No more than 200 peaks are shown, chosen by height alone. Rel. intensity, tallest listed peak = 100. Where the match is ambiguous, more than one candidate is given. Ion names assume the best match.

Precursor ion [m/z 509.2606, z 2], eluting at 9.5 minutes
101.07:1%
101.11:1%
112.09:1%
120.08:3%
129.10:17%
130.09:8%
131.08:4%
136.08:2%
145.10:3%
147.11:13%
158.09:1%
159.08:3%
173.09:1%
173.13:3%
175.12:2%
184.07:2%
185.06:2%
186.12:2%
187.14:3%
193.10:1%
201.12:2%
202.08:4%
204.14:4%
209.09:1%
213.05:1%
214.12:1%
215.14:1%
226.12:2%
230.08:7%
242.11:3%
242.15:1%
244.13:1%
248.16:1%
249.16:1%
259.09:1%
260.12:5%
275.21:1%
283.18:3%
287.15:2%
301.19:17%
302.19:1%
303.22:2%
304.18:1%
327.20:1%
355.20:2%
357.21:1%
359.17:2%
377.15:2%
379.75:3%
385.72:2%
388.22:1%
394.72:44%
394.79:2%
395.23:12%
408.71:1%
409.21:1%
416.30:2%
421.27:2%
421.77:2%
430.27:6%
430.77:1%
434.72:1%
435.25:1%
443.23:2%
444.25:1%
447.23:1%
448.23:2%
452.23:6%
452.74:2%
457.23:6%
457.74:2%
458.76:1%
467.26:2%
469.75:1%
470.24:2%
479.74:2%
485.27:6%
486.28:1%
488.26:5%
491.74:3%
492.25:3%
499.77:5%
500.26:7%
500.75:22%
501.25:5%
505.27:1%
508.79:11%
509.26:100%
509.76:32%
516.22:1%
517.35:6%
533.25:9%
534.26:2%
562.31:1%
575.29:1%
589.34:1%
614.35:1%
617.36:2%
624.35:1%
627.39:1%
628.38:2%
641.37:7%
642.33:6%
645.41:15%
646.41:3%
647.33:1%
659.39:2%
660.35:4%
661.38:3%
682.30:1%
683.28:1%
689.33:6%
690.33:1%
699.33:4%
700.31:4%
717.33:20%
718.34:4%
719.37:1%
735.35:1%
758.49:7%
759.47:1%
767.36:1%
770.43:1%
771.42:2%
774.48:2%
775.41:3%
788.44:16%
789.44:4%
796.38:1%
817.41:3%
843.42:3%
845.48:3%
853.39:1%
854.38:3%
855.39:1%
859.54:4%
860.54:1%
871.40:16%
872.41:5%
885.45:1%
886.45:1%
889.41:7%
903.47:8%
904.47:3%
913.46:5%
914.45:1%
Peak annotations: 101.11: imm. K, 112.09: imm. R-NH3, 120.08: imm. F, 129.10: y(1)-H2O, 130.09: y(1)-NH3, 147.11: y(1), 186.12: y(2)-H2O, 202.08: a(2), 204.14: y(2), 213.05: b(2)-NH3, 230.08: b(2), 242.11: int(SPG), 283.18: y(3)-H2O, 301.19: y(3), 302.19: y(3) M+1, 304.18: int(FR), 359.17: b(6) 2+, 377.15: b(3), 385.72: y(7)-H2O 2+, 388.22: y(4), 394.72: y(7) 2+, 395.23: y(7) 2+ M+1, 443.23: y(8)-H2O 2+, 452.23: y(8) 2+, 467.26: y(5)-H2O, 485.27: y(5), 486.28: y(5) M+1, 488.26: int(FRPS), 500.26: precursor-H2O 2+, 500.75: precursor-NH3 2+, 501.25: precursor-NH3 2+ M+1, 516.22: b(4)-NH3, 533.25: b(4), 624.35: y(6)-NH3, 641.37: y(6), 689.33: a(6), 690.33: a(6) M+1, 699.33: b(6)-H2O, 700.31: b(6)-NH3, 717.33: b(6), 718.34: b(6) M+1, 770.43: y(7)-H2O, 771.42: y(7)-NH3, 788.44: y(7), 789.44: y(7) M+1, 796.38: b(7)-H2O, 853.39: b(8)-H2O, 854.38: b(8)-NH3, 855.39: b(8)-NH3 M+1, 871.40: b(8), 872.41: b(8) M+1, 903.47: y(8), 904.47: y(8) M+1
Candidate sequences: {"NDFRPSPGK": "confident, 99%"}
Modified residues: none
Formula: C44H68N14O14
Theoretical neutral mass: 1016.5039 Da
Matched intensity: 48%
Bond coverage: 8 of 8
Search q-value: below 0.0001
Source protein: Biotin carboxylase (Celly_1266, F0RGR5)
Residues: 344-352
Precursor neutral mass: 1016.507 Da
Residues whose order the peaks leave open: none
Another precursor seems to contribute: SATIQTIRK, 2+, precursor 509.31. Ions: 159.08: b(2), 260.12: b(3), 303.22: y(2), 416.30: y(3), 517.35: y(4), 645.41: y(5), 758.49: y(6), 859.54: y(7)

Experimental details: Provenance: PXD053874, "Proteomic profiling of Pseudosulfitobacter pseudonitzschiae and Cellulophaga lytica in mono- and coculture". Organisms in this study: Cellulophaga lytica and Pseudosulfitobacter pseudonitzschiae. Cells harvested from RMAR agar plates, lysed in SDS/DTT buffer by sonication, digested using protein aggregation capture on microparticles; nano-LC (nLC1000) Orbitrap Exploris 480 data-dependent MS/MS, label-free quantification with MaxQuant. Sample conditions: material: cells from agar colonies; medium: RMAR agar (1.2% agar). The proteins were cleaved with trypsin. Instrument: Orbitrap Exploris 480, HCD.